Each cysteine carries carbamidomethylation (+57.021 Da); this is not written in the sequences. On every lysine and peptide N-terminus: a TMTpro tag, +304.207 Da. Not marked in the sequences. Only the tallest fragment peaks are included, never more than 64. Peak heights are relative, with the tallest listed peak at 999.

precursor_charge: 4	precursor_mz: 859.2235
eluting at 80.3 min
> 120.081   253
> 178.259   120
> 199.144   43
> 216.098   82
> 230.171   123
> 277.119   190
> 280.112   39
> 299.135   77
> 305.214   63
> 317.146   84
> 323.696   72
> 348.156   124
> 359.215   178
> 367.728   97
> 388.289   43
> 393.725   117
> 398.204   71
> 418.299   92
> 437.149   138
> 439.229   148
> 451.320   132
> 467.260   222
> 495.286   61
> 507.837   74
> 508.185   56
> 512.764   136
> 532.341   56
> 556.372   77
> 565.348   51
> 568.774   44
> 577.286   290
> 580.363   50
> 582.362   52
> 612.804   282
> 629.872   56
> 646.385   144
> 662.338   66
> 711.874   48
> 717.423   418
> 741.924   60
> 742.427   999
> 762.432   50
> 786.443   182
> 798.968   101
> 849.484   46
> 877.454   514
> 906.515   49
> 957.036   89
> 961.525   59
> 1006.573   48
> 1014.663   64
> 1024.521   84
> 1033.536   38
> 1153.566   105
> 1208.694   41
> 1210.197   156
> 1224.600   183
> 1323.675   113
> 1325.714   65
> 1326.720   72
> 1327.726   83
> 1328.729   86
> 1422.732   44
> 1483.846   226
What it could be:
1. INNACFEAVVVTNTIPQEDKMK (prob. 99%)
Chemical formula: C132[13C]21H252N32[15N]6O45S2
Calculated monoisotopic mass: 3432.8567 Da
Error: +2.4 ppm
Intensity explained: 62%
Backbone bonds with an ion: 20 of 21
Measured neutral mass: 3432.865 Da
Order not fixed by the main ion series: P16-Q17
Peak annotations:
742.427,y7++
877.454,b5
717.423,b4
120.081,immonium F
1483.846,y7
277.119,internal FE
1224.600,b8
646.385,b3
437.149,internal CFE
451.320,y1
348.156,internal FEA
1323.675,b9
1153.566,b7
798.968,y8++
418.299,b1
957.036,y11++
317.146,internal TNT
1024.521,b6
216.098,internal TN
299.135,internal TNT-H2O
507.837,y3++
1014.663,y3
305.214,tag ion
495.286,y7+++
532.341,b2
629.872,y5++
508.185,internal ACFE
582.362,y2
565.348,y4++
906.515,y10++
1006.573,y12++
849.484,y9++
1422.732,b10
199.144,internal VV
1033.536,internal PQEDKM

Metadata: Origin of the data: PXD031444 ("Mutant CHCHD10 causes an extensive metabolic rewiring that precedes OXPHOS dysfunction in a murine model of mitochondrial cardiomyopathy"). Biological source: Mus musculus. Sample details: material: heart. Cleavage enzyme: trypsin. These are HCD spectra acquired on Orbitrap Fusion Lumos.